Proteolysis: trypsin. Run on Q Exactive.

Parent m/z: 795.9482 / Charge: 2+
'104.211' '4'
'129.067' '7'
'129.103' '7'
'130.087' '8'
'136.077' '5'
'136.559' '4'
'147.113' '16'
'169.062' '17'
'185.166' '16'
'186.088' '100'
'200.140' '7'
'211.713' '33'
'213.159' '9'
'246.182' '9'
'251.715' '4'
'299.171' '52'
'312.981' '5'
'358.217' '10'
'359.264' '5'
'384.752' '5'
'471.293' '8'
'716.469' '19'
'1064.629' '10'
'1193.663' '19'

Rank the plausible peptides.
GQLVEYGQPLFLVK
Conf.: high, 99%
Close rivals: none

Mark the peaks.
147.113 y1, 246.182 y2, 359.264 y3, 716.469 y6, 1064.629 y9, 1193.663 y10, 186.088 b2, 299.171 b3, 129.103 y1-18, 130.087 y1-17, 169.062 b2-17, 185.166 internal LV-28, 213.159 internal LV, 136.077 Imm-Y

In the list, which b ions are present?
b2 and b3.

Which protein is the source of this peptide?
Biotin carboxyl carrier protein of acetyl-CoA carboxylase (accB, P49786), residues 144 to 157.